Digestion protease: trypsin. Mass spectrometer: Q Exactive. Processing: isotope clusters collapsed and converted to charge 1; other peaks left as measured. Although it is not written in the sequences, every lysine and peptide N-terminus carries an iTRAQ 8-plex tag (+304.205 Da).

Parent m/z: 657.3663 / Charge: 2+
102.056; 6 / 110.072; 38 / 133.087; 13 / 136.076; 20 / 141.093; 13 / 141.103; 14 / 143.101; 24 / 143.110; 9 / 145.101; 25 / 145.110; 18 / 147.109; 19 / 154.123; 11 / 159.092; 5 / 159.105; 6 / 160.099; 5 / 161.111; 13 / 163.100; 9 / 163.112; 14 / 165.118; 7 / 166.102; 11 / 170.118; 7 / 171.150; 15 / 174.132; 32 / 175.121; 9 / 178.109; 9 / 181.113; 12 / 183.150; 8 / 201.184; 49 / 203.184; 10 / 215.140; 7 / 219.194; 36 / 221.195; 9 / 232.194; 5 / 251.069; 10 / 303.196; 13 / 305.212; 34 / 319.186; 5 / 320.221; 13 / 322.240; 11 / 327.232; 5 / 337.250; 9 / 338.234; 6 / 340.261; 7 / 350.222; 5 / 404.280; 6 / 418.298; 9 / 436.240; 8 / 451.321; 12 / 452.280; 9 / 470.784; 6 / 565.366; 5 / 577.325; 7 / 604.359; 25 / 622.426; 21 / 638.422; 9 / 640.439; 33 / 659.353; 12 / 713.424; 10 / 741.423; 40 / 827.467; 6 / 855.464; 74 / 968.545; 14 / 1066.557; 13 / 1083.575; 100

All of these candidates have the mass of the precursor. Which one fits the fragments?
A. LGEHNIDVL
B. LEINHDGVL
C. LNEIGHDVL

Candidate A.

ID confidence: 0.95
Peak assignments: [(102.06, "imm E"), (110.07, "imm H"), (305.21, "whole tag"), (418.30, "b1"), (604.36, "b3"), (713.42, "a4"), (741.42, "b4"), (827.47, "a5"), (855.46, "b5"), (968.55, "b6"), (1066.56, "b7-NH3"), (1083.58, "b7")]